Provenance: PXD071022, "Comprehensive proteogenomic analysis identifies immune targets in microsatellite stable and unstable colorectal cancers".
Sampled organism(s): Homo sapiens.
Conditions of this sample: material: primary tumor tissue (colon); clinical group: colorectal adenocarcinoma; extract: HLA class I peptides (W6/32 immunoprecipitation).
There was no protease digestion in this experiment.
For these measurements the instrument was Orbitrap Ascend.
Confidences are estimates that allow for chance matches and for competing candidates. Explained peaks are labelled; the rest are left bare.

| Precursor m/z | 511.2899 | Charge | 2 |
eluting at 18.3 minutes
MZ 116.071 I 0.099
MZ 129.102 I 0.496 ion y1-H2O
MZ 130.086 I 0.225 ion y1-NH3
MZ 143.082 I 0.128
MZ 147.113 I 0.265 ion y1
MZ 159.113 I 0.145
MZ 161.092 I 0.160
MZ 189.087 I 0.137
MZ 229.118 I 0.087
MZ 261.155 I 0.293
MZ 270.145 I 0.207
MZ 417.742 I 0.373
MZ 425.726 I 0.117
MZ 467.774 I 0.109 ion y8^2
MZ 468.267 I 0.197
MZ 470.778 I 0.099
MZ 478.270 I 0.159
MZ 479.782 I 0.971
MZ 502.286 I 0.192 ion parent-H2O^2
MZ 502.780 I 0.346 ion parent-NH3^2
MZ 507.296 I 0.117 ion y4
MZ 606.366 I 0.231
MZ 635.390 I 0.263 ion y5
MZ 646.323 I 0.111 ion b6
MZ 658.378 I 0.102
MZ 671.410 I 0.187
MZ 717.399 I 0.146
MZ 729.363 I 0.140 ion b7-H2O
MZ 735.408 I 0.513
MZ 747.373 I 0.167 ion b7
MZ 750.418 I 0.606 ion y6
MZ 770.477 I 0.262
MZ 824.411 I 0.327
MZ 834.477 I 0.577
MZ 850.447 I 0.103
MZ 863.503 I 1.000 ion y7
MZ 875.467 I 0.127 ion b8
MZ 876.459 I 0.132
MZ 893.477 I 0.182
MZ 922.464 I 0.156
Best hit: SAIDKMTKK
Confidence: 99%
Alternative assignments: n/a
Mods: none
Chemical formula: C43H80N12O14S
Theoretical neutral mass: 1020.5638 Da
Precursor mass error: +1.4 ppm
Backbone bonds with an ion: 8 of 8
Protein match: Catenin alpha-1 (CTNNA1, P35221)
Protein positions: 366-374
Protein's organism: Homo sapiens
Order not shown by the fragments: none
Another precursor seems to contribute: STVEKIAM[Oxidation]K (2+), giving b2 at 189.087 | y4 at 478.270 | y5 at 606.366 | b6 at 658.378 | y6 at 735.408 | y7 at 834.477